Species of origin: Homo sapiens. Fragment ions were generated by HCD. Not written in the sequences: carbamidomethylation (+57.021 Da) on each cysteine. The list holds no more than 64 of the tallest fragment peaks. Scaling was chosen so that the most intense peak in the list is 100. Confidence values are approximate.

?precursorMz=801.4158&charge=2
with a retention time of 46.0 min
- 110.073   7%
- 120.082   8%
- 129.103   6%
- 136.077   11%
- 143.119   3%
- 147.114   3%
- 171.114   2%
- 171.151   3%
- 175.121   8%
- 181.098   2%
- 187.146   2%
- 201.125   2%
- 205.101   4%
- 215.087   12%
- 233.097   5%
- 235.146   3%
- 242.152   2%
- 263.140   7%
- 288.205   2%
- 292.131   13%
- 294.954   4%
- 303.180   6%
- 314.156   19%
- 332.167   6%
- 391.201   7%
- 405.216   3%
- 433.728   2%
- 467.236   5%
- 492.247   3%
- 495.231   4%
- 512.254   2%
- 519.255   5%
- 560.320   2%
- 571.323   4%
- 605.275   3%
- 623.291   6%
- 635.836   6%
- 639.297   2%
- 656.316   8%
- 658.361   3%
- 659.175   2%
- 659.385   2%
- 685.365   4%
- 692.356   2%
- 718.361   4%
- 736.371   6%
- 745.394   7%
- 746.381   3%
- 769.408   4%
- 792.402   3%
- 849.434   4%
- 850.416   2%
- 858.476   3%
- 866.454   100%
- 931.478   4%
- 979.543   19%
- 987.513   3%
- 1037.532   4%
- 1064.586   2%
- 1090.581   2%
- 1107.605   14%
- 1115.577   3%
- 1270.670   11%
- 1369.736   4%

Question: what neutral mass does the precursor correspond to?
1600.817 Da, where the mass equals 2 times (m/z − 1.00728).

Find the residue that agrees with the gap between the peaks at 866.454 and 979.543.
Observed 113.089, residue mass 113.084, matched to leucine or isoleucine (L/I).

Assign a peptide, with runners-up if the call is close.
MTVYQIPIHSEQR - 99%

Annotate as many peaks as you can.
H immonium 110.073 | Y immonium 136.077 | y1 175.121 | int(TV) 201.125 | a2 205.101 | b2-18 215.087 | b2 233.097 | int(VY-28) 235.146 | int(QI) 242.152 | int(VY) 263.140 | int(YQ) 292.131 | y2 303.180 | b3-18 314.156 | b3 332.167 | int(VYQ) 391.201 | int(YQI) 405.216 | y7^2+ 433.728 | a4 467.236 | int(TVYQ) 492.247 | b4 495.231 | y4 519.255 | b5-18 605.275 | b5 623.291 | y10^2+ 635.836 | y5-17 639.297 | y5 656.316 | y11^2+ 685.365 | b6-18 718.361 | b6 736.371 | y6 769.408 | precursor-18^2+ 792.402 | y7-17 849.434 | y7 866.454 | y8 979.543 | y9-17 1090.581 | y9 1107.605 | y10 1270.670 | y11 1369.736

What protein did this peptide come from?
Zinc phosphodiesterase ELAC protein 2 (ELAC2, Q9BQ52), residues 178 to 190.

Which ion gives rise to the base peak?
For m/z 866.454, the assignment is y7: the last 7 residues (PIHSEQR), charge 1+.

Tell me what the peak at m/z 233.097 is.
mz=233.097; ion=b2; description=the first 2 residues (MT), charge 1+